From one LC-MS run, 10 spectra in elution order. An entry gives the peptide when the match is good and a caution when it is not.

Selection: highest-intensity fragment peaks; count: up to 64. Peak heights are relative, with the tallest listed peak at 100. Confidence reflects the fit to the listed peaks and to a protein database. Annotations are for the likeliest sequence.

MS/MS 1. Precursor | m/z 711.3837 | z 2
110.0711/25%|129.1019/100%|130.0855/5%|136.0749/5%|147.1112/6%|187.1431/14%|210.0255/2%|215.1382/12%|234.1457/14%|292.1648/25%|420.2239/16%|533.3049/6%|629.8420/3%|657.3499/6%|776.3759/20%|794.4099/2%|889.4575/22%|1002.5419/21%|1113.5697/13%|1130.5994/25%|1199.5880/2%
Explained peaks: 129.1019 is y_1-18 | 130.0855 is y_1-17 | 136.0749 is immonium Y | 147.1112 is y_1 | 234.1457 is y_2 | 292.1648 is b_2 | 420.2239 is b_3 | 533.3049 is b_4 | 629.8420 is y_11^2 | 776.3759 is y_7 | 889.4575 is y_8 | 1002.5419 is y_9 | 1113.5697 is y_10-17 | 1130.5994 is y_10
Peptide matches:
- YKQLIDEQAVSK (0.99)
Mods: none
Taxon: Pseudomonas putida

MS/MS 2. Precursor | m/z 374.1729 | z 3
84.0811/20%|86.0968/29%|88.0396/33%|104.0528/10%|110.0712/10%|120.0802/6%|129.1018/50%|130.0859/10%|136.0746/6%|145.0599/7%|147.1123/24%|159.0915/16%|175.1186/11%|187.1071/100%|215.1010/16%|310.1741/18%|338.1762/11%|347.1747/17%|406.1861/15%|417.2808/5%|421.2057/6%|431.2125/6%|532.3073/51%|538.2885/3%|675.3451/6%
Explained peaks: 84.0811 is immonium K-17 | 88.0396 is a_1 | 110.0712 is immonium H | 129.1018 is y_1-18 | 130.0859 is y_1-17 | 136.0746 is immonium Y | 145.0599 is a_2 | 147.1123 is y_1 | 159.0915 is immonium W | 310.1741 is y_2 | 338.1762 is y_5^2 | 421.2057 is y_3-18 | 431.2125 is y_6^2 | 538.2885 is y_4 | 675.3451 is y_5
Peptide matches:
- DGSWHVEYK (0.99)
Mods: none

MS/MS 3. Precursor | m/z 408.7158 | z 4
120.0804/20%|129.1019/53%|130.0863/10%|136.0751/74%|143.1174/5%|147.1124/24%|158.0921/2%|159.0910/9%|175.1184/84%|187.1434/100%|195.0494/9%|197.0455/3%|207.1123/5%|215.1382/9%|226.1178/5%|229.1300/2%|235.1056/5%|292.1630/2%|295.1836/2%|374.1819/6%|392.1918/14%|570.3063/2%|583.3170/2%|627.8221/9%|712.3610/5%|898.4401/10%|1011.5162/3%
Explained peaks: 129.1019 is y_1-18 | 130.0863 is y_1-17 | 136.0751 is immonium Y | 147.1124 is y_1 | 159.0910 is immonium W | 187.1434 is a_2 | 215.1382 is b_2 | 292.1630 is y_5^2 | 570.3063 is y_9^2 | 583.3170 is y_5 | 627.8221 is y_10^2 | 712.3610 is y_6 | 898.4401 is y_7 | 1011.5162 is y_8
Peptide matches:
- TLYDKLWEAHEVK (0.99)
Mods: none
Taxon: Pseudomonas putida

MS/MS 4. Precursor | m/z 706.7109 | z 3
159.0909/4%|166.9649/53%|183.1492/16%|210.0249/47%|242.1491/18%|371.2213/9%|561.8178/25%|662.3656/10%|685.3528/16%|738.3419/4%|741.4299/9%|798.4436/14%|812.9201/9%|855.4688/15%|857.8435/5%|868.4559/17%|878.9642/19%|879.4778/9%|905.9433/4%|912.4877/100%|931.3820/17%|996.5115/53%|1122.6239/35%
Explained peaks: 371.2213 is y_6^2 | 561.8178 is y_11^2 | 741.4299 is y_6 | 798.4436 is y_7 | 855.4688 is y_8 | 868.4559 is b_8 | 912.4877 is y_9 | 996.5115 is b_9 | 1122.6239 is y_11
Peptide matches:
- KGTQPNLEQPLGGGPEINLR (0.90)
Mods: none
Taxon: Pseudomonas putida

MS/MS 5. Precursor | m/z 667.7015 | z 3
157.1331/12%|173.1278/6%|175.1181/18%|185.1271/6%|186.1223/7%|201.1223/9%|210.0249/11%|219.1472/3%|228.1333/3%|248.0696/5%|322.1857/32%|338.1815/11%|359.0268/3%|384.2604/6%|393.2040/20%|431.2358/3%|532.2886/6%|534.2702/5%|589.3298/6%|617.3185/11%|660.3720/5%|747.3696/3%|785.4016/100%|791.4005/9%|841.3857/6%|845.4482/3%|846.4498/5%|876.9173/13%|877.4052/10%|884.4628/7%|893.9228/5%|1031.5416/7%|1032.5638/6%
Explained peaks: 157.1331 is a_2 | 175.1181 is y_1 | 185.1271 is b_2 | 384.2604 is b_4 | 393.2040 is y_7^2 | 431.2358 is y_4 | 617.3185 is y_5 | 785.4016 is y_7 | 884.4628 is y_8 | 1031.5416 is y_9
Peptide matches:
- ALKAIEDTKFVPAWGQAR (0.90)
Mods: none
Taxon: Pseudomonas putida

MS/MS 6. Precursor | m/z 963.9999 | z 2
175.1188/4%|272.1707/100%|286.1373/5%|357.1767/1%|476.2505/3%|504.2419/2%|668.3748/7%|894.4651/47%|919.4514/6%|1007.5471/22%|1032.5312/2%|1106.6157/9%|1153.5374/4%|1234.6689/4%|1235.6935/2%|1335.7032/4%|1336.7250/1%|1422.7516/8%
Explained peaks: 175.1188 is y_1 | 272.1707 is y_2 | 286.1373 is b_3 | 357.1767 is b_4 | 476.2505 is a_5 | 504.2419 is b_5 | 668.3748 is y_6 | 894.4651 is y_8 | 919.4514 is b_9 | 1007.5471 is y_9 | 1032.5312 is b_10 | 1106.6157 is y_10 | 1234.6689 is y_11 | 1335.7032 is y_12 | 1422.7516 is y_13
Peptide matches:
- LGDAFSTQVLPEPIADPR picked at isotope +1 (0.90)
Mods: none

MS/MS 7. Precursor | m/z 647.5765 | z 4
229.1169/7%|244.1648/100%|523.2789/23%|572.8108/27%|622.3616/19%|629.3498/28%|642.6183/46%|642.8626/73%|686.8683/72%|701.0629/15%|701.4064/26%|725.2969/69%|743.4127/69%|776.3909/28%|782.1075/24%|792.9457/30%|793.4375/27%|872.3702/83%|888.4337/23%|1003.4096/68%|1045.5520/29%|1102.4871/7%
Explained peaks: 229.1169 is int. LD | 244.1648 is y_2 | 523.2789 is y_9^2 | 572.8108 is y_10^2 | 622.3616 is y_5 | 629.3498 is y_11^2 | 686.8683 is y_12^2 | 725.2969 is b_7 | 743.4127 is y_13^2 | 792.9457 is y_14^2 | 872.3702 is b_8 | 1003.4096 is b_9 | 1045.5520 is y_9 | 1102.4871 is b_10
Peptide matches:
- MHGLGNDFMVLDLVSQHAHIQPK (0.90)
Mods: none
Taxon: Pseudomonas putida

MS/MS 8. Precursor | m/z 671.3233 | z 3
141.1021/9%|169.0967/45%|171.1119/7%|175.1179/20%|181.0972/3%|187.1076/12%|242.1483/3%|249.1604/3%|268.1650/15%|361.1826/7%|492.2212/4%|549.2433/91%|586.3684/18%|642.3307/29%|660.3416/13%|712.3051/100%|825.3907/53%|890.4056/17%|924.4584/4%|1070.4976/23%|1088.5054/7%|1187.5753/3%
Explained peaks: 171.1119 is b_2 | 175.1179 is y_1 | 181.0972 is y_3^2 | 242.1483 is int. LQ | 361.1826 is y_3 | 492.2212 is y_4 | 549.2433 is y_5 | 712.3051 is y_6 | 825.3907 is y_7 | 890.4056 is b_8 | 924.4584 is y_8 | 1070.4976 is b_10-18 | 1088.5054 is b_10 | 1187.5753 is b_11
Peptide matches:
- LGMMLQTDPTVIYGMGER (0.99)
Mods: none
Taxon: Pseudomonas putida

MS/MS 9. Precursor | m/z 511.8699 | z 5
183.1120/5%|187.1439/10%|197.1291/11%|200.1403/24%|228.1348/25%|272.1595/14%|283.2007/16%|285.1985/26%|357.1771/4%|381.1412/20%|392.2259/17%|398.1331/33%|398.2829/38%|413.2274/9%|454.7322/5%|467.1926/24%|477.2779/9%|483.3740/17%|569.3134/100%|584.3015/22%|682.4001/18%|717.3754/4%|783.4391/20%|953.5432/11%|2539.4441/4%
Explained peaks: 200.1403 is a_2 | 228.1348 is b_2 | 272.1595 is int. GLT | 357.1771 is int. LDQ | 392.2259 is y_7^2 | 413.2274 is y_3 | 477.2779 is y_9^2 | 569.3134 is y_5 | 584.3015 is b_5 | 682.4001 is y_6 | 783.4391 is y_7 | 953.5432 is y_9
Peptide matches:
- NLDQLIEQINNSGYGLTLGVHTR (0.45)
- NLDQLIQQINDSGYGLTLGVHTR (0.40)

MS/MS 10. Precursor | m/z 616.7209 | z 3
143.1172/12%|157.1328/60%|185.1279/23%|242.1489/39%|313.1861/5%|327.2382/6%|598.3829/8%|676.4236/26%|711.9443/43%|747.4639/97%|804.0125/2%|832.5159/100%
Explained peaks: 157.1328 is a_2 | 185.1279 is b_2 | 242.1489 is b_3 | 313.1861 is int. GIAA | 598.3829 is y_11^2 | 676.4236 is y_13^2 | 711.9443 is y_14^2 | 747.4639 is y_15^2 | 804.0125 is y_16^2 | 832.5159 is y_17^2
Peptide matches:
- AIGIAAGVGLLIGLLANRR (0.90)
Mods: none
Taxon: Pseudomonas putida

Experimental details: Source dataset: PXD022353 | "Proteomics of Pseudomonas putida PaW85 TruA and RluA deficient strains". The origin of the sample is Pseudomonas putida KT2440. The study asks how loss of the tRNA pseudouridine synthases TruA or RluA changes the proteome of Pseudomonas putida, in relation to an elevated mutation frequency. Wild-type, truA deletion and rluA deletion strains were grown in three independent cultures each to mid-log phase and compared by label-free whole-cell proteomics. The proteins were cleaved with trypsin. Which instrument? LTQ Orbitrap XL.